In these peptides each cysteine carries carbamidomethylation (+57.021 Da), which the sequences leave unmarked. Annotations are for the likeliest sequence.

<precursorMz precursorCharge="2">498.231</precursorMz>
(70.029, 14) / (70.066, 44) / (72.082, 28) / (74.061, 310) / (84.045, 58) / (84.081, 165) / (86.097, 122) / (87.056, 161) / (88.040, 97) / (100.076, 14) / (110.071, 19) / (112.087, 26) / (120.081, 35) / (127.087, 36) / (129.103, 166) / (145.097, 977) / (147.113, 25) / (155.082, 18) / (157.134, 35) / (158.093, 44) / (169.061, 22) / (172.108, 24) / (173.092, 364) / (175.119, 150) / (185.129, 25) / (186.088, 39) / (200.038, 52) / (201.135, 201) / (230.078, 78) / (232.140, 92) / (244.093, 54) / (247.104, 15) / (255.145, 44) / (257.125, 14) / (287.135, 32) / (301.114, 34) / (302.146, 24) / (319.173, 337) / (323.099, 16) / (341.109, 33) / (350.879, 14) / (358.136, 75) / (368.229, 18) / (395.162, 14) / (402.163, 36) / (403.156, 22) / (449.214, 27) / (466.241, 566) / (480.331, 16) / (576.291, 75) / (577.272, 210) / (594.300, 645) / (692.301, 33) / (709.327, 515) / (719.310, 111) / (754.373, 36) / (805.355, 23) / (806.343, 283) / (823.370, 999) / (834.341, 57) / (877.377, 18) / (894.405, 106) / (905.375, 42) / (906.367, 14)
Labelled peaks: y1 (175.119), y2 (232.140), y3 (319.173), y4 (466.241), y5 (594.300), y6 (709.327), y7 (823.370), y8 (894.405), b2 (173.092), b3 (287.135), b4 (402.163), y1-NH3 (158.093), y3-NH3 (302.146), y4-NH3 (449.214), y5-H2O (576.291), y5-NH3 (577.272), y6-NH3 (692.301), y7-H2O (805.355), y7-NH3 (806.343), y8-NH3 (877.377), b2-H2O (155.082), a1 (74.061), a2 (145.097), AN internal (186.088), ND internal (230.078), DQ internal (244.093), AND internal (301.114), NDQ internal (358.136), immonium Q-NH3 (84.045), immonium N (87.056), immonium D (88.040), immonium R-NH3 (112.087), immonium F (120.081)
Likeliest peptide: TANDQFSGR (99%)
Modifications: none; Molecular formula: C40H62N14O16; Share of listed intensity explained: 82%; Bonds covered: 8 of 8; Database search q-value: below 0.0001; Residues whose order the peaks leave open: none

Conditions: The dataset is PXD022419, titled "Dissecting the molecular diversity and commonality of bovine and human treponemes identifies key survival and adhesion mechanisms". The sample: organism: Treponema phagedenis; material: cell pellet. Protein cleavage by trypsin. The mass spectrometer used for acquisition was Q Exactive.